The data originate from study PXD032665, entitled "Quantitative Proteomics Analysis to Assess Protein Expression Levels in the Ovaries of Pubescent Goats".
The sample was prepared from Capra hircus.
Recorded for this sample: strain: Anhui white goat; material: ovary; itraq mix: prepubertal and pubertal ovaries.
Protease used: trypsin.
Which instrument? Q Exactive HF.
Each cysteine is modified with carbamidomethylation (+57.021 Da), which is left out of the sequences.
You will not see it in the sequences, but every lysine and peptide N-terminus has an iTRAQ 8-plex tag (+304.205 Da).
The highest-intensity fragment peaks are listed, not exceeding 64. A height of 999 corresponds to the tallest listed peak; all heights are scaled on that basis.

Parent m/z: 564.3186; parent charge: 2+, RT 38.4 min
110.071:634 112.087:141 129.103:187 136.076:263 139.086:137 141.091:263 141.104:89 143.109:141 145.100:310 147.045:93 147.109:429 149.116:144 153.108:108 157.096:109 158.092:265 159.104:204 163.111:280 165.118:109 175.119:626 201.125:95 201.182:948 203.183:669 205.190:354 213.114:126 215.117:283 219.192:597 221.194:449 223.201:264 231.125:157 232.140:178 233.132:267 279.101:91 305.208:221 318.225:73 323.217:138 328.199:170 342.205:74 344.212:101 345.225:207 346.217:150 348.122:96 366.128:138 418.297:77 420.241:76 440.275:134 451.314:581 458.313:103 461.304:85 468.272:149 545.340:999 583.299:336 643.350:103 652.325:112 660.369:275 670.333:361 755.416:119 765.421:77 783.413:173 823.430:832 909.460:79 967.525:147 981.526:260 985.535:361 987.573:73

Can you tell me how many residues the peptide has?
It contains 7 residues.

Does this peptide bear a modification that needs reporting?
No modification to report.

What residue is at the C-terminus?
R (arginine).

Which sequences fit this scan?
YDSLLGR (confidence 99%)

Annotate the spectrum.
112.087 is Imm-R-NH3 | 136.076 is Imm-Y | 158.092 is y(1)-NH3 | 175.119 is y(1) | 215.117 is y(2)-NH3 | 232.140 is y(2) | 328.199 is y(3)-NH3 | 345.225 is y(3) | 440.275 is a(1) | 458.313 is y(4) | 468.272 is b(1) | 545.340 is y(5) | 583.299 is b(2) | 643.350 is y(6)-NH3 | 652.325 is b(3)-H2O | 660.369 is y(6) | 670.333 is b(3) | 765.421 is b(4)-H2O | 783.413 is b(4)

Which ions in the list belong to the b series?
b1, b2, b3 and b4.

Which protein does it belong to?
Protein phosphatase 1 regulatory subunit (A0A8C2NEM6), residues 939 to 945 (other genes whose proteins hold it: 8).

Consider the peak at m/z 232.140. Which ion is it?
For m/z 232.140, the assignment is y(2): the last 2 residues (GR), charge 1+.

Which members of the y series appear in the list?
y1, y2, y3, y4, y5 and y6.